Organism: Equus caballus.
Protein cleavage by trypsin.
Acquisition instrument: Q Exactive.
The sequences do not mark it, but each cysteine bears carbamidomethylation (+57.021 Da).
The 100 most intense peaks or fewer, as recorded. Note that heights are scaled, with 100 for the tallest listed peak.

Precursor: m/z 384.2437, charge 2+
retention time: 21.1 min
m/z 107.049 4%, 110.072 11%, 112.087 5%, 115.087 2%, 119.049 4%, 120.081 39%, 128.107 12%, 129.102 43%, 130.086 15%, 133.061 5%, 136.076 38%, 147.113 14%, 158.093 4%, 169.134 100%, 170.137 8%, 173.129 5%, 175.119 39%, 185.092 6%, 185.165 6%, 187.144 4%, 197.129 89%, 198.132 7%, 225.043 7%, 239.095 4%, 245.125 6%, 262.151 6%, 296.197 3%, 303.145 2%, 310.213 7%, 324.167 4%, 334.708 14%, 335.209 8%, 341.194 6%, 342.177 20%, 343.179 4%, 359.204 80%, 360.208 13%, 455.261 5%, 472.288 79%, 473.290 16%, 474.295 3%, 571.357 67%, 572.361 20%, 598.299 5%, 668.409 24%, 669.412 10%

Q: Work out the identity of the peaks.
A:
175.119,y1 +R
262.151,y2 +S
359.204,y3 +P
472.288,y4 +I
571.357,y5 +V
668.409,y6 +P
334.708,y6++
197.129,b2 +VP
296.197,b3 +V
158.093,y1-NH3
245.125,y2-NH3
341.194,y3-H2O
342.177,y3-NH3
455.261,y4-NH3
169.134,a2
185.092,int(PS)
310.213,int(PVI)
112.087,immonium R-NH3
170.137,a2 M+1
198.132,b2 M+1
335.209,y6++ M+1
343.179,y3-NH3 M+1
360.208,y3 M+1
473.290,y4 M+1
474.295,y4 M+2
572.361,y5 M+1
669.412,y6 M+1

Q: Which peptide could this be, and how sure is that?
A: VPVIPSR
Reliability: 99%

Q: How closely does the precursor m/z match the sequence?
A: The theoretical m/z is 384.2423, which gives an error of +3.5 ppm.

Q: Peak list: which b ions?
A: b2 and b3.